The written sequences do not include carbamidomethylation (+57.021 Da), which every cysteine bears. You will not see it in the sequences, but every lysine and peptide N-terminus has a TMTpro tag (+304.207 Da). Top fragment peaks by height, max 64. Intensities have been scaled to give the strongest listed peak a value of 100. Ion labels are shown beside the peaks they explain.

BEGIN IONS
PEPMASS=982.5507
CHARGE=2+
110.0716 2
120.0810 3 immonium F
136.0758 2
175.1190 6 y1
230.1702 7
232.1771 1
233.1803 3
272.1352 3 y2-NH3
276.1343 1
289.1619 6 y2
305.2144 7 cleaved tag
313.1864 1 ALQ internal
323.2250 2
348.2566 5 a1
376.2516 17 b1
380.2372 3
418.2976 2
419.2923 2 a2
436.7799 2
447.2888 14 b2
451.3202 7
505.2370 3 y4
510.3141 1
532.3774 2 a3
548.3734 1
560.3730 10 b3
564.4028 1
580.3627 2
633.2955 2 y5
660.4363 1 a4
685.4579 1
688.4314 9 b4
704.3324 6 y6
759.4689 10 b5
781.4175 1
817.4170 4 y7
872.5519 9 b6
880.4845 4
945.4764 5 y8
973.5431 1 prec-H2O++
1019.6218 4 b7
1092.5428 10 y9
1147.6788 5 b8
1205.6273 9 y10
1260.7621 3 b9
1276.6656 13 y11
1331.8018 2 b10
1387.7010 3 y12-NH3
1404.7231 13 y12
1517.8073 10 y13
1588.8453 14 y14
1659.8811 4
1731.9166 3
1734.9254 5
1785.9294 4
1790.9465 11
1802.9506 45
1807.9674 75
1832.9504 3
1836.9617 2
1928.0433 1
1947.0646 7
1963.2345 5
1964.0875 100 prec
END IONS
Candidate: AALQALFQLAQSENR
Posterior probability: 99%
PTMs: only the fixed ones
Monoisotopic mass: 1963.0812 Da
Precursor error: +2.9 ppm
Species: Python bivittatus
Neutral mass: 1963.087 Da
Order taken from the database: S12-E13

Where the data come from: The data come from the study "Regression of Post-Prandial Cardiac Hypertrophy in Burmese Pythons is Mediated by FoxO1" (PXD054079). In terms of species, the sample is from Python bivittatus. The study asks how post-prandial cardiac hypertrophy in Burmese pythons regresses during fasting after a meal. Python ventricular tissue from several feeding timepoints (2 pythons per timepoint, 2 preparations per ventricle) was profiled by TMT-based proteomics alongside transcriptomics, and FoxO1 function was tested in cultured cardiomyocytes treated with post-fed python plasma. The sample: material: heart ventricle tissue; mixed: pooled feeding timepoints (TMT multiplex). Digestion was done with trypsin. Spectra were acquired on Q Exactive HF-X. The peak lists were processed by MaxQuant, which moves fragments of known charge to their 1+ m/z.